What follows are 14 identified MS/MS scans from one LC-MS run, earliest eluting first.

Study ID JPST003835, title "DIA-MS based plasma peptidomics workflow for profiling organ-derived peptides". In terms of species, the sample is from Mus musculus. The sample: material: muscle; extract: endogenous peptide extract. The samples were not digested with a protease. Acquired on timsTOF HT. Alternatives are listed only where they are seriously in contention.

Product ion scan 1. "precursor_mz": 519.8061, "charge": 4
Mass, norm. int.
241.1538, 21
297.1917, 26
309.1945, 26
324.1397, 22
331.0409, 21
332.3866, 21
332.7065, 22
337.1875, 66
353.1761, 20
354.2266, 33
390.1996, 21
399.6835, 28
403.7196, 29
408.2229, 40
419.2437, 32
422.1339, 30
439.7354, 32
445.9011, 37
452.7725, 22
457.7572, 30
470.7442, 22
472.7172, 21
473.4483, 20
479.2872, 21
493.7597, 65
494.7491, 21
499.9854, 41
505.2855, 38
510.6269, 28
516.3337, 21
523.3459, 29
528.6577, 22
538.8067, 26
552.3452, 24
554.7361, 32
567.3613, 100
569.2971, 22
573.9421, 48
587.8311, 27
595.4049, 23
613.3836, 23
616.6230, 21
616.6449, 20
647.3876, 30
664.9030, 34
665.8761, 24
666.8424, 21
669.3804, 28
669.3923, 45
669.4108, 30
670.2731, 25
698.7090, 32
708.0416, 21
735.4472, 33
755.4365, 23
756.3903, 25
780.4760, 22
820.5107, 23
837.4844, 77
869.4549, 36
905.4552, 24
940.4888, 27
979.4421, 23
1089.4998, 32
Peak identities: 669.3923 y6 | 837.4844 y8 | 419.2437 y8^2 | 538.8067 y11^2 | 755.4365 y16^2 | 567.3613 b6 | 332.7065 b7^2 | 735.4472 b8 | 647.3876 b7-NH3 | 297.1917 int. KPA | 337.1875 int. APAP | 408.2229 int. PAAAP
First choice: KKPAAAPAPAPAPAPAPAKPKE, probability 0.90
Bonds covered: 6 of 21; Protein's organism: Mus musculus; Precursor neutral mass: 2075.195 Da

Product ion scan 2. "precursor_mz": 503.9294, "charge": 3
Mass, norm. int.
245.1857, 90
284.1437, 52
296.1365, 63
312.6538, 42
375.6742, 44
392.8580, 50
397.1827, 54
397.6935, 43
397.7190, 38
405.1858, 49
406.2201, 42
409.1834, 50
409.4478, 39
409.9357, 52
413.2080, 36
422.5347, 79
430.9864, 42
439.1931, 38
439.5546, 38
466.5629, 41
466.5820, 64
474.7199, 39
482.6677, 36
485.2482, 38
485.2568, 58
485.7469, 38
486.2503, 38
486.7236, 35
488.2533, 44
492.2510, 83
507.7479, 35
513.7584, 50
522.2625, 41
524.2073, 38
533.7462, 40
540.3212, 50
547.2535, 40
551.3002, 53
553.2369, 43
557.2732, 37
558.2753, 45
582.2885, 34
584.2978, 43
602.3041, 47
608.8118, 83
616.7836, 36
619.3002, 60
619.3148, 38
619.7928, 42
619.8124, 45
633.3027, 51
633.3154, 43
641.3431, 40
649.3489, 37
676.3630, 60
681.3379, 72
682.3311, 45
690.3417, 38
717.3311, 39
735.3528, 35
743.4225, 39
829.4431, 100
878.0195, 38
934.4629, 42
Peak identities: 245.1857 y2 | 540.3212 y5 | 829.4431 y8 | 551.3002 y11^2 | 608.8118 y12^2 | 409.1834 b4 | 553.2369 b6 | 681.3379 b7 | 633.3027 b13^2 | 406.2201 y8-H2O^2 | 649.3489 y13-H2O^2 | 375.6742 b8-H2O^2 | 296.1365 int. TGH | 397.1827 int. TTGH | 439.1931 int. HVDS
First choice: GHVDSGKSTTTGHLI, probability 0.90
Bonds covered: 6 of 14; Precursor neutral mass: 1508.766 Da

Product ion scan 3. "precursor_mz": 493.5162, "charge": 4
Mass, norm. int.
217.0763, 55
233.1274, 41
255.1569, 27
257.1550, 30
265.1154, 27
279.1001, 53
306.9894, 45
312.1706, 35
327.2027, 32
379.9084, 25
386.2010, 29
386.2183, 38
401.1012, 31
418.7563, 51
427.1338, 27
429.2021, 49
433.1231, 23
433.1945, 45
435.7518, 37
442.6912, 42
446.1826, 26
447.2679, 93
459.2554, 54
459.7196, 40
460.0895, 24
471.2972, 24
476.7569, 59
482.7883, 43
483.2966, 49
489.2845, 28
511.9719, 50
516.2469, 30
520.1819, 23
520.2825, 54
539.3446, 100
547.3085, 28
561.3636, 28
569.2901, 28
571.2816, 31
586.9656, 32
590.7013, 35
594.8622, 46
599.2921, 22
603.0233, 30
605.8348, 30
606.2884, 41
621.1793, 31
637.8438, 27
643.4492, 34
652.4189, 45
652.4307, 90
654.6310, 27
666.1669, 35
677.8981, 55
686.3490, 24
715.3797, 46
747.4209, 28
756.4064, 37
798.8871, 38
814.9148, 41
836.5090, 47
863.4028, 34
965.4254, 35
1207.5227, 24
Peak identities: 539.3446 y4 | 652.4307 y5 | 836.5090 y7 | 418.7563 y7^2 | 447.2679 y8^2 | 482.7883 y9^2 | 547.3085 y10^2 | 686.3490 y12^2 | 814.9148 y14^2 | 471.2972 b4 | 386.2010 int. KQE
First choice: ITKQEYDEAGPSIVHRK, probability 0.99
Bonds covered: 9 of 16; Protein's organism: Mus musculus; Precursor neutral mass: 1970.036 Da

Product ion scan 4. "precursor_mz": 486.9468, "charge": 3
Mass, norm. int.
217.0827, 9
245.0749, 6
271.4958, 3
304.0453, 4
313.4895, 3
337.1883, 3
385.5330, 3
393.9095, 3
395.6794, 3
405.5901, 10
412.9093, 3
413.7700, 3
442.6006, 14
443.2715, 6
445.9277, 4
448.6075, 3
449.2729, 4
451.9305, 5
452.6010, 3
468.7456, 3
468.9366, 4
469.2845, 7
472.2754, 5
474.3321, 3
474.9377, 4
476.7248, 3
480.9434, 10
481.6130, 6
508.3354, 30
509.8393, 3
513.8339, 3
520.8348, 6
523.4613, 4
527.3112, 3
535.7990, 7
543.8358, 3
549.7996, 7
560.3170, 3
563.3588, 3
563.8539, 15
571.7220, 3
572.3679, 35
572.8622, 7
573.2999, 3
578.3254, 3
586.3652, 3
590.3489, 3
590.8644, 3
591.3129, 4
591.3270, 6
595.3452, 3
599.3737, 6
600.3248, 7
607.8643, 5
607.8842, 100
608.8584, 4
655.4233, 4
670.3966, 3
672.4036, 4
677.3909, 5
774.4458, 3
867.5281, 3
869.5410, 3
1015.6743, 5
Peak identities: 474.3321 y4 | 1015.6743 y9 | 508.3354 y9^2 | 572.3679 y10^2 | 607.8842 y11^2 | 405.5901 y11^3 | 672.4036 y12^2 | 448.6075 y12^3 | 245.0749 b2 | 549.7996 b10^2 | 600.3248 b11^2 | 563.3588 y10-H2O^2 | 563.8539 y10-NH3^2 | 599.3737 y11-NH3^2 | 591.3129 b11-H2O^2 | 217.0827 a2 | 480.9434 parent-H2O^3
First choice: DEAQSKRGILTLK, probability 0.99
Bonds covered: 7 of 12; Precursor neutral mass: 1457.819 Da

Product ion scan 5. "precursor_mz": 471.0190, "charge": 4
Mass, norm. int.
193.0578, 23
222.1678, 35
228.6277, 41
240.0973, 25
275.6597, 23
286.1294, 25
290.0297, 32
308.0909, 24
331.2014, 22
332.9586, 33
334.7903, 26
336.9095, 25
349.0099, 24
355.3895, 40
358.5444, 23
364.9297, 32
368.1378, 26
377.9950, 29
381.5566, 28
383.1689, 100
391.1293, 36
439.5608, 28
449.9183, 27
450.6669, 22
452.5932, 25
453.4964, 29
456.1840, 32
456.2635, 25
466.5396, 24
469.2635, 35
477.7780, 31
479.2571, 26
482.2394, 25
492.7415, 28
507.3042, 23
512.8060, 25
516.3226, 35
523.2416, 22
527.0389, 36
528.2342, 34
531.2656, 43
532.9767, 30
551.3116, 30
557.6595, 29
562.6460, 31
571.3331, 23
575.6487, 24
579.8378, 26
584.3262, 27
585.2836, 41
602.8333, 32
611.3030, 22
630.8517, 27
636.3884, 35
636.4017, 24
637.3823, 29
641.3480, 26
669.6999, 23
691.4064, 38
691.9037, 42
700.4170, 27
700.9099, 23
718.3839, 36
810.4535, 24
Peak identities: 579.8378 y10^2 | 636.3884 y11^2 | 700.4170 y12^2 | 383.1689 b5 | 482.2394 b6 | 718.3839 b14^2 | 479.2571 b14^3 | 507.3042 y9-NH3^2 | 571.3331 y10-NH3^2 | 691.4064 y12-H2O^2 | 691.9037 y12-NH3^2 | 602.8333 b12-NH3^2
First choice: PGGGNVQIQNKKVDISKV, probability 0.90
Bonds covered: 5 of 17; Protein's organism: Mus musculus; Precursor neutral mass: 1880.047 Da

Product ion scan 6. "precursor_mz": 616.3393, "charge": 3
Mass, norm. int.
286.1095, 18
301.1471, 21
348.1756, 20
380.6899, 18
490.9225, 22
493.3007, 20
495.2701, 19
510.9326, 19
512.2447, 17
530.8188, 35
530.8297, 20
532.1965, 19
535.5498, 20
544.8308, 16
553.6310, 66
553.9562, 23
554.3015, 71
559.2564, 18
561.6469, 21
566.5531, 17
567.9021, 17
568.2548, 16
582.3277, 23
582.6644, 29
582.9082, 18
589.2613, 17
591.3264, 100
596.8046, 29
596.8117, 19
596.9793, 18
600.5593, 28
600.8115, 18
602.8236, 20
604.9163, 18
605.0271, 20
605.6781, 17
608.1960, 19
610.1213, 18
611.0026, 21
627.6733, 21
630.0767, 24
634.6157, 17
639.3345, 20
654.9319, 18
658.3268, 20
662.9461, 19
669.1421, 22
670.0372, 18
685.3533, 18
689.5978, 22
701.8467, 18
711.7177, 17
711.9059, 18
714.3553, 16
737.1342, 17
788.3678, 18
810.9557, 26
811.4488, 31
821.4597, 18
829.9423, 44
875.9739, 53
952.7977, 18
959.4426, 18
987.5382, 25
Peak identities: 530.8188 y10^2 | 810.9557 y15^2 | 559.2564 b5 | 829.9423 b15^2
First choice: PEGQFIDSKKASEKLLG, probability 0.90
Bonds covered: 4 of 16; Precursor neutral mass: 1845.996 Da

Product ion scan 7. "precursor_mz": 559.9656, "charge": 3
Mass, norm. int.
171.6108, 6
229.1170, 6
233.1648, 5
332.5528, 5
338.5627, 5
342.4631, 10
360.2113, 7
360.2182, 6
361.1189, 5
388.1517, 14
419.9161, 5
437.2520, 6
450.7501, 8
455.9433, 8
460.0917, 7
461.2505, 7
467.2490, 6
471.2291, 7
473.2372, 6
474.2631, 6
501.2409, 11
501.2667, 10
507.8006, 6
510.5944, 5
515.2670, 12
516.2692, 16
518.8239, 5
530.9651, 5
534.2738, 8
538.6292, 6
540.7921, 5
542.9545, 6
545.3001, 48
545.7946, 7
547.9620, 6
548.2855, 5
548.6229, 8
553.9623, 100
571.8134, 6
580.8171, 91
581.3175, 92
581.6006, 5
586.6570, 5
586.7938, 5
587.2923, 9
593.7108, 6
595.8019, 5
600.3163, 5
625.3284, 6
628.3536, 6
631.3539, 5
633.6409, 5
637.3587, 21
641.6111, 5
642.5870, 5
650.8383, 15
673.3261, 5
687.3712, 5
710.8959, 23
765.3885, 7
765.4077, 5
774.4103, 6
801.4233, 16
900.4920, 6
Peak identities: 360.2113 y3 | 545.3001 y9^2 | 580.8171 y10^2 | 637.3587 y11^2 | 710.8959 y12^2 | 474.2631 y12^3 | 595.8019 b10^2 | 600.3163 y5-NH3 | 571.8134 y10-H2O^2 | 628.3536 y11-H2O^2 | 388.1517 b3-NH3 | 501.2409 b4-NH3 | 673.3261 b6-NH3 | 586.7938 b10-H2O^2 | 650.8383 b11-H2O^2 | 765.3885 b13-NH3^2 | 553.9623 parent-H2O^3 | 229.1170 int. VE | 473.2372 int. TNEK | 581.3175 y10^2 iso1
First choice: QEFLATRTNEKVEL, probability 0.90
Bonds covered: 6 of 13; Protein's organism: Mus musculus; Precursor neutral mass: 1676.875 Da

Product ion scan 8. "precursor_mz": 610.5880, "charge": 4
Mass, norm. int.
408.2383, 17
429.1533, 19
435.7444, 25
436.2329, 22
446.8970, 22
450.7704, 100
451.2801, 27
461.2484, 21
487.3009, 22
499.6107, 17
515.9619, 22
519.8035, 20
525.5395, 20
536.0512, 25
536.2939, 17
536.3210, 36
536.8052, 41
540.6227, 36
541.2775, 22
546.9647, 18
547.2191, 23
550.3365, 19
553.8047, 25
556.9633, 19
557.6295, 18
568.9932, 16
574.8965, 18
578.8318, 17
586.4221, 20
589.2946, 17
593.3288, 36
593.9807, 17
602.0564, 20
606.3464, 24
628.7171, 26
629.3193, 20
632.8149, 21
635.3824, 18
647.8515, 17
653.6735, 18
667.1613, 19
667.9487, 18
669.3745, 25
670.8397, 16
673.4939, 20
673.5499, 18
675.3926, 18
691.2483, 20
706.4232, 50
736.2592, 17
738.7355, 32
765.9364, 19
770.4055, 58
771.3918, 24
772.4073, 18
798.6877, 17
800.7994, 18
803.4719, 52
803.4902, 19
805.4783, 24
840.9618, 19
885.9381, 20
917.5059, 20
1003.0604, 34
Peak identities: 536.3210 y4 | 635.3824 y5 | 706.4232 y6 | 803.4719 y7 | 450.7704 y8^2 | 550.3365 y10^2 | 917.5059 y17^2 | 553.8047 y21^4 | 436.2329 b5 | 606.3464 b7 | 670.8397 b14^2 | 770.4055 b16^2 | 408.2383 a5
First choice: AGVAHGIVSYGRGDAKPPAVFTRI, probability 0.90
Bonds covered: 9 of 23; Protein's organism: Mus musculus; Precursor neutral mass: 2438.323 Da

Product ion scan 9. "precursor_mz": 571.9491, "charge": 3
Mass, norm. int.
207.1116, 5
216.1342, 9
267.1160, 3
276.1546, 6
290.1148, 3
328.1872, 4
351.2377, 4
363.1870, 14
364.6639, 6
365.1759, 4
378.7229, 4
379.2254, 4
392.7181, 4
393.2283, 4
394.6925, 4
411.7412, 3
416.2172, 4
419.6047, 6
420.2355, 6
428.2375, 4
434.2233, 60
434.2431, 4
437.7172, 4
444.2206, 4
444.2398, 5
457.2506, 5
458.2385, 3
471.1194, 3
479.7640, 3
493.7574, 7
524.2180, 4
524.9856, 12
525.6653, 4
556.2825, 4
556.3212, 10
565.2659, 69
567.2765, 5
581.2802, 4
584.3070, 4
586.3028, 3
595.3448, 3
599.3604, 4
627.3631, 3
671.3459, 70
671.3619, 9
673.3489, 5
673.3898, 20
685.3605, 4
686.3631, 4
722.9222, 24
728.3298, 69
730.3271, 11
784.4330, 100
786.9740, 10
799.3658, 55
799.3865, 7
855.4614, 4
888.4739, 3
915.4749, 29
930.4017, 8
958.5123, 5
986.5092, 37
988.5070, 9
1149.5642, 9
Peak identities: 276.1546 y2 | 363.1870 y3 | 434.2233 y4 | 565.2659 y5 | 728.3298 y6 | 364.6639 y6^2 | 799.3658 y7 | 930.4017 y8 | 457.2506 b4 | 556.3212 b5 | 671.3459 b6 | 784.4330 b7 | 392.7181 b7^2 | 915.4749 b8 | 458.2385 b8^2 | 986.5092 b9 | 493.7574 b9^2 | 1149.5642 b10 | 416.2172 y4-H2O | 958.5123 a9 | 216.1342 int. SK | 290.1148 int. MAS | 328.1872 int. VDL
First choice: SNRVVDLMAYMASKE, probability 0.99
Bonds covered: 10 of 14; Precursor neutral mass: 1712.825 Da

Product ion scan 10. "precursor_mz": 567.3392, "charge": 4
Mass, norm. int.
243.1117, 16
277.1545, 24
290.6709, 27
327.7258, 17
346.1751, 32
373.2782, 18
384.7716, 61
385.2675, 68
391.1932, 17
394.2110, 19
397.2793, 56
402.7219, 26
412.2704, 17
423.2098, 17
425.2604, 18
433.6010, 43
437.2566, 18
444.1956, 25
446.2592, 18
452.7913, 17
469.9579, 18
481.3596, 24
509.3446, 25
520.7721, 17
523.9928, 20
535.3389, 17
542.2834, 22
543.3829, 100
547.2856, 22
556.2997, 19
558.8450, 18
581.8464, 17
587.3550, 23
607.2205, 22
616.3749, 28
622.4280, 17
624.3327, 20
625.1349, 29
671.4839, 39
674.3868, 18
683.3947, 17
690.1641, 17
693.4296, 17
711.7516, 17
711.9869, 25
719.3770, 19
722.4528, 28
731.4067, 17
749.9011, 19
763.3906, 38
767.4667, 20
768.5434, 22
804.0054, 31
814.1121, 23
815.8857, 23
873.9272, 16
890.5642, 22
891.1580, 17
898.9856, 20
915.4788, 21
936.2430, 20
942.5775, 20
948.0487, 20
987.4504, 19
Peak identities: 373.2782 y3 | 543.3829 y5 | 671.4839 y6 | 768.5434 y7 | 384.7716 y7^2 | 616.3749 y11^2 | 722.4528 y13^2 | 749.9011 b13^2 | 327.7258 y6-NH3^2 | 243.1117 b2-NH3 | 719.3770 b6-NH3 | 683.3947 b12-H2O^2 | 397.2793 int. AVLL | 509.3446 int. PKAVL | 622.4280 int. PKAVLL
First choice: MKLYSLSVLYKGDPKAVLLK, probability 0.90
Bonds covered: 6 of 19; Protein's organism: Mus musculus; Precursor neutral mass: 2265.328 Da

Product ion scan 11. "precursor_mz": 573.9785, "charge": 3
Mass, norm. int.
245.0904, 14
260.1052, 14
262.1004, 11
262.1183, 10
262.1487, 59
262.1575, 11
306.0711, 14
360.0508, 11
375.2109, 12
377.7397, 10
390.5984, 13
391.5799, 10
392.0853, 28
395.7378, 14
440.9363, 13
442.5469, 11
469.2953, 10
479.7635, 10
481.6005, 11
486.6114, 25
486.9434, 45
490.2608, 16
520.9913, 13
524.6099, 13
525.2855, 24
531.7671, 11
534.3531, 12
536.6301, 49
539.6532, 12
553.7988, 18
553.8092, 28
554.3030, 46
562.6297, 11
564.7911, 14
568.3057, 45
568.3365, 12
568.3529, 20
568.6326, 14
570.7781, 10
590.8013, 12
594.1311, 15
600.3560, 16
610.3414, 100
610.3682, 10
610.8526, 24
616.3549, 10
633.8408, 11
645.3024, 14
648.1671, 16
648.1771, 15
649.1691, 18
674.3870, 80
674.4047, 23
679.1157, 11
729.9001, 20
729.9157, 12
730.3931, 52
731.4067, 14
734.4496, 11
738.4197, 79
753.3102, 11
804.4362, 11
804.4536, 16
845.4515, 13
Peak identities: 262.1487 y2 | 490.2608 y4 | 553.7988 y9^2 | 610.3414 y10^2 | 674.3870 y11^2 | 738.4197 y12^2 | 729.9001 b12^2 | 568.3057 parent-NH3^3 | 375.2109 int. FAR
First choice: [Acetyl]-AMQKIFAREILDSR, probability 0.90
Bonds covered: 6 of 13; Protein's organism: Mus musculus; Precursor neutral mass: 1718.914 Da

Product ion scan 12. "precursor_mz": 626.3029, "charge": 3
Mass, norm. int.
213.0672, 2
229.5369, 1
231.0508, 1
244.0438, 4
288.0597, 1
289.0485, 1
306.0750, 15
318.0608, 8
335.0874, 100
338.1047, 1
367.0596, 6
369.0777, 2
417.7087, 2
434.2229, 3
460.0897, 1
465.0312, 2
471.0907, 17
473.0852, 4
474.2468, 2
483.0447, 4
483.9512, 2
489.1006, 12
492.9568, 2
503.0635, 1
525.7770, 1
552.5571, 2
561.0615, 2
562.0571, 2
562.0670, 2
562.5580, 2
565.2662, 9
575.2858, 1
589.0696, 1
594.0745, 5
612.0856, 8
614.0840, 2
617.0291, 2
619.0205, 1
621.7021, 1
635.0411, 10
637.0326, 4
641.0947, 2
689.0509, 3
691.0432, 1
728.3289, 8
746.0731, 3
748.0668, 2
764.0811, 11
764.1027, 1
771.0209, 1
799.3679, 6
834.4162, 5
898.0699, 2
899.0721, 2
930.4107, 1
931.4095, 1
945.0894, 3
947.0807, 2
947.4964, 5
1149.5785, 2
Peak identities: 434.2229 y4 | 565.2662 y5 | 728.3289 y6 | 799.3679 y7 | 930.4107 y8 | 834.4162 b7 | 417.7087 b7^2 | 947.4964 b8 | 474.2468 b8^2 | 1149.5785 b10 | 575.2858 b10^2 | 931.4095 y8 iso1
First choice: YSNRVVDLMAYMASKE, probability 0.90
Bonds covered: 6 of 15; Precursor neutral mass: 1875.887 Da

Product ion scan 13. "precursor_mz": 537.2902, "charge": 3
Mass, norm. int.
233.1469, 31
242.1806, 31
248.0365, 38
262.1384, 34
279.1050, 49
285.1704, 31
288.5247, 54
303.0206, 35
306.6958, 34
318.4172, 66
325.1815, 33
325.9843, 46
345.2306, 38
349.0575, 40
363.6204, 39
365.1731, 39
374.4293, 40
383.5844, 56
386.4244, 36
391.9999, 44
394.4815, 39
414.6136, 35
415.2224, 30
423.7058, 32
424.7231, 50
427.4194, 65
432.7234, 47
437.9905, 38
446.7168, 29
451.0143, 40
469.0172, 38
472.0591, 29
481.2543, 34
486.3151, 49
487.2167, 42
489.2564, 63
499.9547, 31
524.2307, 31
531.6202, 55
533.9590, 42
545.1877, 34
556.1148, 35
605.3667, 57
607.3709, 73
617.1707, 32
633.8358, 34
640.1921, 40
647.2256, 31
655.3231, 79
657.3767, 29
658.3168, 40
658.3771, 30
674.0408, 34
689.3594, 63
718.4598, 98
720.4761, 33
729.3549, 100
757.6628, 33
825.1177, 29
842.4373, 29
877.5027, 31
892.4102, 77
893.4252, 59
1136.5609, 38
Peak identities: 233.1469 y2 | 605.3667 y5 | 718.4598 y6 | 285.1704 b3 | 729.3549 b7 | 365.1731 b7^2 | 892.4102 b8 | 446.7168 b8^2 | 1136.5609 b10 | 689.3594 b12^2 | 531.6202 parent-NH3^3
First choice: AGRDLTDYLMKILT, probability 0.90
Bonds covered: 6 of 13; Precursor neutral mass: 1608.849 Da

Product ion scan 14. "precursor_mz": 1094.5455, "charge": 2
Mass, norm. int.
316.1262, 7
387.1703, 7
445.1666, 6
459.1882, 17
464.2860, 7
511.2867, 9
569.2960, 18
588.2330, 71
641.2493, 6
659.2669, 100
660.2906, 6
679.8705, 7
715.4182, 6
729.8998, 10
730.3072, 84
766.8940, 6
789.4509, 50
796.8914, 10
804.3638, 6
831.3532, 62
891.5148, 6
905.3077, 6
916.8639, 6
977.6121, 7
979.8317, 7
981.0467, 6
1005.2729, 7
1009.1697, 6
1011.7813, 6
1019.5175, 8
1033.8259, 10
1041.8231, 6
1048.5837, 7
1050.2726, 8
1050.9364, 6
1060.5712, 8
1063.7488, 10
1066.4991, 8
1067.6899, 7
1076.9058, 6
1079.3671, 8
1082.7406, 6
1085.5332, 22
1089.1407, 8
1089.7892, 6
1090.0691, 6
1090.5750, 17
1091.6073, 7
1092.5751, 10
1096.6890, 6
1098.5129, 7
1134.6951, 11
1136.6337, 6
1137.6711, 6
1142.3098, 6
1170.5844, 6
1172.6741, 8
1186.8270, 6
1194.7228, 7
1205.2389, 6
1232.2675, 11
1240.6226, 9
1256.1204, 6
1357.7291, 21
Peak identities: 464.2860 y4 | 789.4509 y7 | 1090.5750 y10 | 1357.7291 y13 | 729.8998 y14^2 | 459.1882 b3 | 588.2330 b4 | 659.2669 b5 | 730.3072 b6 | 831.3532 b7 | 1098.5129 b10 | 641.2493 b5-H2O | 1085.5332 parent-H2O^2 | 569.2960 int. PAVAET
First choice: [Acetyl]-TEWEAATPAVAETPDIKLFG, probability 0.90
Bonds covered: 8 of 19; Protein's organism: Mus musculus; Precursor neutral mass: 2187.076 Da